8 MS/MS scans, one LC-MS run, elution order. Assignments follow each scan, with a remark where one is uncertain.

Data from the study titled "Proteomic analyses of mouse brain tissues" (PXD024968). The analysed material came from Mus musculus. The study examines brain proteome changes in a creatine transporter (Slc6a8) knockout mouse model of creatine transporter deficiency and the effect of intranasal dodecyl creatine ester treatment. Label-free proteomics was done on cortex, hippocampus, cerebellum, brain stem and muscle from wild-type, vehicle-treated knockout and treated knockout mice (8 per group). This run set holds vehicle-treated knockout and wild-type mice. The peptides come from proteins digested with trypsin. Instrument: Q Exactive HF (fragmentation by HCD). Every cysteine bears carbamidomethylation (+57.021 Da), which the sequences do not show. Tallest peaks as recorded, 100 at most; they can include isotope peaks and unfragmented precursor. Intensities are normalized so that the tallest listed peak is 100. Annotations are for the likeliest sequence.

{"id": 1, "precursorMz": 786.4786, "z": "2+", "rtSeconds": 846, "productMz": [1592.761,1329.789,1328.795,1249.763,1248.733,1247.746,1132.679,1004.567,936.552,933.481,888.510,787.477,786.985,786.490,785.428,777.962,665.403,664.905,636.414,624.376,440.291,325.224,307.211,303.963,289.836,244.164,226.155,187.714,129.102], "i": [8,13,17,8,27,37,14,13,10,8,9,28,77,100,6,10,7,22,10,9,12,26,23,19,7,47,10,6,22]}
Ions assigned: y2 = 244.164, y4 = 440.291, y6 = 636.414, y11 = 1247.746, y11²⁺ = 624.376, b2 = 226.155, b3 = 325.224, b8 = 936.552, b10 = 1132.679, b12 = 1328.795, b12²⁺ = 664.905, y1-H2O = 129.102, b3-H2O = 307.211, precursor-NH3²⁺ = 777.962, b12²⁺ isotope = 665.403, b12 isotope = 1329.789
Top candidate: KPVPEEKKPVPVPK
Conf.: fairly high
Modifications: none | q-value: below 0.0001 | Protein: Titin (Ttn, A2ASS6) | Protein positions: 10860-10873

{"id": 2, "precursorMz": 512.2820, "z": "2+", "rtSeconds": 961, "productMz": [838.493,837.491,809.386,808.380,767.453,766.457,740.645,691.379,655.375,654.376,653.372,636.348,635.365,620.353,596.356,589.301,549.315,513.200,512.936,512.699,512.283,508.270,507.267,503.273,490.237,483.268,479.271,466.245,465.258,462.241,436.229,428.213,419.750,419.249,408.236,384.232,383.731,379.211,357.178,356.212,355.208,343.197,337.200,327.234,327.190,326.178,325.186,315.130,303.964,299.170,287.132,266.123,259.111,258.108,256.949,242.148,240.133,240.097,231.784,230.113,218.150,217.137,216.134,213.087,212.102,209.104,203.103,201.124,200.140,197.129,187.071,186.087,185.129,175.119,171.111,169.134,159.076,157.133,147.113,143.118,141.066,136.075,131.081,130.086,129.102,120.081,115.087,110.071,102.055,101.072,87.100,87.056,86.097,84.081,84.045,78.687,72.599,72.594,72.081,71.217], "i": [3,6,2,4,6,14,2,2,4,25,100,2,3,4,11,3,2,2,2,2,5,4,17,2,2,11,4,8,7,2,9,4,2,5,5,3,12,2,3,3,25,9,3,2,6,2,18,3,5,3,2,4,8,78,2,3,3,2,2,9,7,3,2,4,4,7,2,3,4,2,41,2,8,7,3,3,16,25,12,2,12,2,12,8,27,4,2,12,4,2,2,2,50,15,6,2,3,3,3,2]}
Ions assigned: y1 = 147.113, y2 = 218.150, y3 = 355.208, y4 = 483.268, y5 = 596.356, y6 = 653.372, y6²⁺ = 327.190, y7 = 766.457, y7²⁺ = 383.731, y8 = 837.491, y8²⁺ = 419.249, b2 = 187.071, b3 = 258.108, b5 = 428.213, y1-H2O = 129.102, y1-NH3 = 130.086, y2-H2O = 200.140, y2-NH3 = 201.124, y3-H2O = 337.200, y4-H2O = 465.258, y4-NH3 = 466.245, y6-NH3 = 636.348, b3-H2O = 240.097, a2 = 159.076, a3 = 230.113, precursor-H2O²⁺ = 503.273, precursor²⁺ = 512.283, int IG-CO = 143.118, int AI-CO = 157.133, int IG = 171.111, int AI = 185.129, int HA = 209.104, int IQ = 242.148, int QH = 266.123, int GIQ = 299.170, int DAIG = 357.178, int IQH = 379.211, int GIQH = 436.229, Imm-Q-NH3 = 84.045, Imm-K-NH3 = 84.081, Imm-L/I = 86.097, Imm-Q = 101.072, Imm-H = 110.071, Imm-L/I isotope = 87.100, b3 isotope = 259.111, y3 isotope = 356.212, y7²⁺ isotope = 384.232, y8²⁺ isotope = 419.750, y6 isotope = 654.376, y6 2nd isotope = 655.375, y8 isotope = 838.493
Top candidate: ADAIGIQHAK
Conf.: high
Modifications: none | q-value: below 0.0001 | Protein: Nebulin (Neb, A0A571BF58) | Protein positions: 4470-4479

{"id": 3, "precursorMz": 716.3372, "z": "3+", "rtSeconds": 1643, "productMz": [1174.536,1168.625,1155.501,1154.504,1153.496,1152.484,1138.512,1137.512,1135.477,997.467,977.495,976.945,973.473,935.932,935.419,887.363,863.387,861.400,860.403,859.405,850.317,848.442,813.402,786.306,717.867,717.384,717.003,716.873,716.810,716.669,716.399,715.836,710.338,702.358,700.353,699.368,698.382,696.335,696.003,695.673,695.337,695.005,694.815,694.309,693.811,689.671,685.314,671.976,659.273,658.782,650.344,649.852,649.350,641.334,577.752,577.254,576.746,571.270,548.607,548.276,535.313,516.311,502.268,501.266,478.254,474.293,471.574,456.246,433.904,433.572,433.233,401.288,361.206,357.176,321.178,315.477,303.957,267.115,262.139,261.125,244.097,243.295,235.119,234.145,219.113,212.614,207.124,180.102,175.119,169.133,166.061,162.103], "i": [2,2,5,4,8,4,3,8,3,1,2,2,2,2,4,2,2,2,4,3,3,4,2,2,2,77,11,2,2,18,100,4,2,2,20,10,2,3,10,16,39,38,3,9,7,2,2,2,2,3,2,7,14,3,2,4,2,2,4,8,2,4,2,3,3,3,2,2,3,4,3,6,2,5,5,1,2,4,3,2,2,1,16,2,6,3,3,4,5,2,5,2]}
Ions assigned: y1 = 175.119, y5 = 548.276, y7 = 702.358, y9²⁺ = 478.254, y11²⁺ = 649.350, b2 = 261.125, b7 = 850.317, y7-NH3 = 685.314, y14-NH3²⁺ = 813.402, y16-NH3²⁺ = 935.419, precursor-CH4SO³⁺ = 695.005, precursor-H2O³⁺ = 710.338, y11²⁺ isotope = 649.852, precursor-CH4SO³⁺ isotope = 695.337, precursor-CH4SO³⁺ 2nd isotope = 695.673, precursor-CH4SO³⁺ 3rd isotope = 696.003
Top candidate: LM[Oxidation]EDTEDWRPRPGTGQSR
Conf.: fairly high
Modifications: oxidation on M2 | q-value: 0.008 | Protein: PDZ and LIM domain protein 7 (Pdlim7, Q3TJD7) | Protein positions: 148-165

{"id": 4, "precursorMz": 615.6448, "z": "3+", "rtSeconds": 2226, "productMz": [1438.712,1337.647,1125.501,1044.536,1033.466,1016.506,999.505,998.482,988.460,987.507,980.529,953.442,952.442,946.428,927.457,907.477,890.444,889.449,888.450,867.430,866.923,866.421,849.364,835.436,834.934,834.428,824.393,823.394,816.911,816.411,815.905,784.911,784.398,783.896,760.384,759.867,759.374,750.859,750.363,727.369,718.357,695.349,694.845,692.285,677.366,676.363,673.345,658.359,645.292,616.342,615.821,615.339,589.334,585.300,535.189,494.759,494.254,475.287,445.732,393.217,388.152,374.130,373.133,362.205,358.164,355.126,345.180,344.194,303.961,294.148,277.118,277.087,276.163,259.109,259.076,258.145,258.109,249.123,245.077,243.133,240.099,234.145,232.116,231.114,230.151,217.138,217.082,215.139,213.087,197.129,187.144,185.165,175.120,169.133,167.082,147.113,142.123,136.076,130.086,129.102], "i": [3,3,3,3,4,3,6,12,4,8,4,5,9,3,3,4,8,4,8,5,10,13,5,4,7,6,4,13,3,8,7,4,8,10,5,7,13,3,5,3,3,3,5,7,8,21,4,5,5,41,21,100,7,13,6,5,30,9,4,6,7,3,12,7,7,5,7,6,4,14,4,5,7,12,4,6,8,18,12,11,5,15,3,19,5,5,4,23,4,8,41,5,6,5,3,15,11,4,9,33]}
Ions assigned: y1 = 147.113, y2 = 294.148, y3 = 393.217, y7 = 907.477, y8 = 1044.536, y11²⁺ = 694.845, y12²⁺ = 759.374, y13²⁺ = 815.905, y14²⁺ = 866.421, b2 = 215.139, y1-H2O = 129.102, y1-NH3 = 130.086, y2-CH4SO = 230.151, y2-NH3 = 277.118, y6-NH3 = 727.369, y7-NH3 = 890.444, y7-NH3²⁺ = 445.732, y12-H2O²⁺ = 750.363, y14-CH4SO²⁺ = 834.428, b2-H2O = 197.129, b12-NH3²⁺ = 718.357, a2 = 187.144, Imm-Y = 136.076, y11²⁺ isotope = 695.349, y12-H2O²⁺ isotope = 750.859, y13²⁺ isotope = 816.411, y13²⁺ 2nd isotope = 816.911, y14-CH4SO²⁺ isotope = 834.934, y14-CH4SO²⁺ 2nd isotope = 835.436, y14²⁺ isotope = 866.923, y14²⁺ 2nd isotope = 867.430
Top candidate: ITIENTEHYTHLVM[Oxidation]K
Conf.: high
Modifications: oxidation on M14 | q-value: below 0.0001 | Protein: Titin (Ttn, A2ASS6) | Protein positions: 32464-32478
Another precursor seems to contribute: EFEM[Oxidation]SNLQSK (2+, m/z 614.78): y2 = 234.145, y3 = 362.205, y4 = 475.287, y5 = 589.334, y6 = 676.363, y8 = 952.442

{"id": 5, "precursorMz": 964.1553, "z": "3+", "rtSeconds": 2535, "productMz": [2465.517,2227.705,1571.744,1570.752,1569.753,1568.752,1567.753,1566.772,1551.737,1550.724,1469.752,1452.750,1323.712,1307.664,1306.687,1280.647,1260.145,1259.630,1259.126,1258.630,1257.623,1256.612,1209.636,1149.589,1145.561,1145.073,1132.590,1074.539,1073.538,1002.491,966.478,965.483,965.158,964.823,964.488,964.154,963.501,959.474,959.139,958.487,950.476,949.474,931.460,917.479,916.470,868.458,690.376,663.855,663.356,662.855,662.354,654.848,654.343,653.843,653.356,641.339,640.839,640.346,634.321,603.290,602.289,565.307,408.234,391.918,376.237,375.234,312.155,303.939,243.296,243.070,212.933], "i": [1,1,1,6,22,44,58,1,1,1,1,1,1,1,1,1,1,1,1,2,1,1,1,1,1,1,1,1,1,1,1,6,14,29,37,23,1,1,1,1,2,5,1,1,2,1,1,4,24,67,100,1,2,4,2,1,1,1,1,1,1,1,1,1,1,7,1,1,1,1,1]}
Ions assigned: y3 = 375.234, y6 = 690.376, y8 = 916.470, y10²⁺ = 565.307, y12 = 1323.712, y12²⁺ = 662.354, y21²⁺ = 1145.073, b6 = 602.289, b12 = 1256.612, b14 = 1452.750, b15 = 1567.753, b24²⁺ = 1258.630, y11-NH3 = 1209.636, y12-NH3 = 1306.687, y12-H2O²⁺ = 653.356, y12-NH3²⁺ = 653.843, b15-NH3 = 1550.724, precursor-NH3³⁺ = 958.487, precursor³⁺ = 964.154, int PVD = 312.155, int PPGR = 408.234, y3 isotope = 376.237, b6 isotope = 603.290, y12-NH3²⁺ isotope = 654.343, y12-NH3²⁺ 2nd isotope = 654.848, y12²⁺ isotope = 662.855, y12²⁺ 2nd isotope = 663.356, y12²⁺ 3rd isotope = 663.855, y8 isotope = 917.479, precursor³⁺ isotope = 964.488, precursor³⁺ 2nd isotope = 964.823, precursor³⁺ 3rd isotope = 965.158, b12 isotope = 1257.623, b24²⁺ isotope = 1259.126, b24²⁺ 2nd isotope = 1259.630, b15-NH3 isotope = 1551.737, b15 isotope = 1568.752, b15 2nd isotope = 1569.753, b15 3rd isotope = 1570.752
Top candidate: ASEASRPIMAQNPVDPPGRPEVTDVTR
Conf.: low

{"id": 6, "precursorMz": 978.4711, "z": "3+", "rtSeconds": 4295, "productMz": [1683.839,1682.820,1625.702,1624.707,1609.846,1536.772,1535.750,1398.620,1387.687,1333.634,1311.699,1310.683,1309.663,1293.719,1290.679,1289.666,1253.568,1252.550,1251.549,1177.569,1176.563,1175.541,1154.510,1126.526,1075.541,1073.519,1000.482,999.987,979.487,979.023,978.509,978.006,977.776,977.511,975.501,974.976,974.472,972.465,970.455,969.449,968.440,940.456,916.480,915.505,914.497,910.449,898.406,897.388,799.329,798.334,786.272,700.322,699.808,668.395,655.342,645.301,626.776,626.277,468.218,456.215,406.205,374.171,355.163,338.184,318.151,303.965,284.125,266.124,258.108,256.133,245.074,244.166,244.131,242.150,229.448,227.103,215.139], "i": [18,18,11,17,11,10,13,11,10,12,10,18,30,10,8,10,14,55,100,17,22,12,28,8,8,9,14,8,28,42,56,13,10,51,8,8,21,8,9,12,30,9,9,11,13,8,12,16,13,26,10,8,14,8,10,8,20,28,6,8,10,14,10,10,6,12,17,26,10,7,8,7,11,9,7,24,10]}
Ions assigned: y2 = 338.184, y6 = 798.334, y7 = 897.388, y8 = 968.440, y10 = 1154.510, y11 = 1251.549, y11²⁺ = 626.277, y12 = 1398.620, y12²⁺ = 699.808, y14 = 1624.707, b6 = 668.395, b12 = 1309.663, b12²⁺ = 655.342, b14 = 1535.750, b15 = 1682.820, b22²⁺ = 1176.563, b17-NH3²⁺ = 910.449, b18-H2O²⁺ = 974.472, precursor-H2O³⁺ = 972.465, int PE = 227.103, int ED = 245.074, int GEA = 258.108, int PGE = 284.125, int PGEA = 355.163, int PEF = 374.171, y11²⁺ isotope = 626.776, y8 isotope = 969.449, y8 2nd isotope = 970.455, b18-H2O²⁺ isotope = 974.976, y11 isotope = 1252.550, y14 isotope = 1625.702
Top candidate: LKLSPEWGPTEAPEFPGEAVSEDEYR
Conf.: fairly high
Modifications: none | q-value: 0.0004 | Protein: Obscurin (Obscn, A2AAJ9) | Protein positions: 6615-6640

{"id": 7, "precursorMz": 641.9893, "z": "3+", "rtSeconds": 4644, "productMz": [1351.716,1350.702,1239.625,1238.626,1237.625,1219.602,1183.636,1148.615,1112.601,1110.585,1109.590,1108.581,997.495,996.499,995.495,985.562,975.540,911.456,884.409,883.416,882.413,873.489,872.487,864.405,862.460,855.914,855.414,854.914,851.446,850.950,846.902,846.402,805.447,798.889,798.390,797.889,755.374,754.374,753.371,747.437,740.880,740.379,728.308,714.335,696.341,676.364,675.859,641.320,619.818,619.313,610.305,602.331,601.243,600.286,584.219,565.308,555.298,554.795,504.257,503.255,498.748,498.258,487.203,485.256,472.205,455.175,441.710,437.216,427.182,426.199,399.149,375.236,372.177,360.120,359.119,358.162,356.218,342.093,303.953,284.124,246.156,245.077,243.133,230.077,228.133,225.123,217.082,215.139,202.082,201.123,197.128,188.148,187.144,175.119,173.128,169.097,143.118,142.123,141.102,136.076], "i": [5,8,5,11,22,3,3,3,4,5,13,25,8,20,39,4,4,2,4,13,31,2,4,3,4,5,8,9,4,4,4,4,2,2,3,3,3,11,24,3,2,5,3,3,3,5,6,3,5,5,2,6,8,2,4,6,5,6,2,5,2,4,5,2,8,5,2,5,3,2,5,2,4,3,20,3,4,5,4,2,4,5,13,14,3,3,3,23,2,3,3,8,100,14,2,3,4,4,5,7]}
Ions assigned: y1 = 175.119, y3 = 437.216, y4 = 565.308, y6 = 753.371, y7 = 882.413, y7²⁺ = 441.710, y8 = 995.495, y8²⁺ = 498.258, y9 = 1108.581, y9²⁺ = 554.795, y10 = 1237.625, y10²⁺ = 619.313, y11 = 1350.702, y11²⁺ = 675.859, y12²⁺ = 740.379, y13²⁺ = 797.889, y14²⁺ = 854.914, y15²⁺ = 911.456, b2 = 215.139, y7-H2O = 864.405, y10-H2O = 1219.602, y10-H2O²⁺ = 610.305, y14-NH3²⁺ = 846.402, b2-H2O = 197.128, b4-H2O = 426.199, b4-NH3 = 427.182, a2 = 187.144, int ND-CO = 202.082, int DE-CO = 217.082, int EL-H2O = 225.123, int LN = 228.133, int ND = 230.077, int EL = 243.133, int DE = 245.077, int LEI = 356.218, int DEL = 358.162, int NDE = 359.119, int ELE = 372.177, int LNDE = 472.205, int DELE = 487.203, a2 isotope = 188.148, int NDE isotope = 360.120, y9²⁺ isotope = 555.298, y10²⁺ isotope = 619.818, y11²⁺ isotope = 676.364, y12²⁺ isotope = 740.880, y6 isotope = 754.374, y6 2nd isotope = 755.374, y13²⁺ isotope = 798.390, y13²⁺ 2nd isotope = 798.889, y14-NH3²⁺ isotope = 846.902, y14²⁺ isotope = 855.414, y14²⁺ 2nd isotope = 855.914, y7 isotope = 883.416, y8 isotope = 996.499, y8 2nd isotope = 997.495, y9 isotope = 1109.590, y9 2nd isotope = 1110.585, y10 isotope = 1238.626, y10 2nd isotope = 1239.625, y11 isotope = 1351.716
Top candidate: TLNDELEIIEGMKFDR with an M+1 precursor
Conf.: fairly high
Modifications: none

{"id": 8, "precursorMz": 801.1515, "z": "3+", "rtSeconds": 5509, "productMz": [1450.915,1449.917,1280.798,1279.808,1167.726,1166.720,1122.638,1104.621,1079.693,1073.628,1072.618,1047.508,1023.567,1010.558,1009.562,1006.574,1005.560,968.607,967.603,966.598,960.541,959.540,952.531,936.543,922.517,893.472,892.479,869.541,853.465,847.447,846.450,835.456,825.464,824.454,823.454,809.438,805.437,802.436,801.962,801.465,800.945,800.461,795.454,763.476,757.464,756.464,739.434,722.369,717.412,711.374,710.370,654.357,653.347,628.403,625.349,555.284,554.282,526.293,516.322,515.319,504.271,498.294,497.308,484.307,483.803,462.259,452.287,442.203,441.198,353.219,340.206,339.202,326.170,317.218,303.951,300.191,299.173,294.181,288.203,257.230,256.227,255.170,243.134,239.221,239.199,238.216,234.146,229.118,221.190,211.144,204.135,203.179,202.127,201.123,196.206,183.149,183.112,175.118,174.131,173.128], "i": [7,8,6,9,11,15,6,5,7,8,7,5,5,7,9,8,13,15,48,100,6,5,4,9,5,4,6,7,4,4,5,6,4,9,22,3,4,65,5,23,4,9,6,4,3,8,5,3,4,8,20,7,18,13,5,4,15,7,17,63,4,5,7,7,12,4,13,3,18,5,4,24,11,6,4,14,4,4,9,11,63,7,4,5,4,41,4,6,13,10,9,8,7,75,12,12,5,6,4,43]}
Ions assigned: y2 = 204.135, y3 = 317.218, y5 = 515.319, y6 = 628.403, y7 = 756.464, y8 = 869.541, y9 = 966.598, y9²⁺ = 483.803, y10 = 1079.693, y11 = 1166.720, y12 = 1279.808, y14 = 1449.917, b2 = 201.123, b3 = 300.191, b6 = 625.349, b8 = 853.465, b9 = 952.531, b10 = 1009.562, b11 = 1122.638, y5-H2O = 497.308, y5-NH3 = 498.294, y7-NH3 = 739.434, b2-H2O = 183.112, b7-H2O = 722.369, b8-H2O = 835.456, b11-H2O = 1104.621, a2 = 173.128, int PL-CO = 183.149, int PL = 211.144, int LD = 229.118, int PLD = 326.170, int PLQ = 339.202, int PLDD = 441.198, int LPLQ = 452.287, int PLDDL = 554.282, int PLDDLV = 653.347, a2 isotope = 174.131, b2 isotope = 202.127, int PLQ isotope = 340.206, int PLDD isotope = 442.203, y9²⁺ isotope = 484.307, y5 isotope = 516.322, int PLDDL isotope = 555.284, int PLDDLV isotope = 654.357, y7 isotope = 757.464, y9 isotope = 967.603, y9 2nd isotope = 968.607, b10 isotope = 1010.558, y11 isotope = 1167.726, y14 isotope = 1450.915
Top candidate: SLVPLDDLVGIISLPLQIPTLGK
Conf.: high
Modifications: none | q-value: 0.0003 | Protein: Ryanodine receptor 1 (Ryr1, E9PZQ0) | Protein positions: 2460-2482